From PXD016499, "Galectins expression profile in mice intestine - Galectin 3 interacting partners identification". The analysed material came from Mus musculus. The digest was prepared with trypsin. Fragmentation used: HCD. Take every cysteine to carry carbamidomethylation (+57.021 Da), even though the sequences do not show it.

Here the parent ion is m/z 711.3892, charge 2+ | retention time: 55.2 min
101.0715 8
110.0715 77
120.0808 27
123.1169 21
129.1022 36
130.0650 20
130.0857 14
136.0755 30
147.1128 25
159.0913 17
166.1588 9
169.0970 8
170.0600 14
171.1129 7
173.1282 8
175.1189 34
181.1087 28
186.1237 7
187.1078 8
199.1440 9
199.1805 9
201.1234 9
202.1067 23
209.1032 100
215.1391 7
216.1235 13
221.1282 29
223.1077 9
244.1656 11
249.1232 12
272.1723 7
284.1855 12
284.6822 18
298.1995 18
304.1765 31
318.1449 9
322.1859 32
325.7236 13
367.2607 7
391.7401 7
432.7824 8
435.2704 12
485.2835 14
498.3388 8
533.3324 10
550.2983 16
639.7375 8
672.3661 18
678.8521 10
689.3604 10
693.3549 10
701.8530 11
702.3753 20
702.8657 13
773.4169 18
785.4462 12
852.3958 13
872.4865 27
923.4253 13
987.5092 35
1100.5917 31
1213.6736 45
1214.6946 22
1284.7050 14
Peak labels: 209.1032 [b2]; 110.0715 [immonium H]; 1213.6736 [y11]; 987.5092 [y9]; 175.1189 [y1]; 322.1859 [b3]; 1100.5917 [y10]; 304.1765 [b3-18]; 181.1087 [a2]; 872.4865 [y8]; 773.4169 [y7]; 672.3661 [y6]; 550.2983 [b5]; 1284.7050 [y12]; 435.2704 [b4]; 201.1234 [int(VT)]; 173.1282 [int(VT-28)]
Peptide call: HALLDVTPSAIER (very high, 99%)
Modifications: none | Mass error: -2.5 ppm | Bond coverage: 8 of 12 | Species: Mus musculus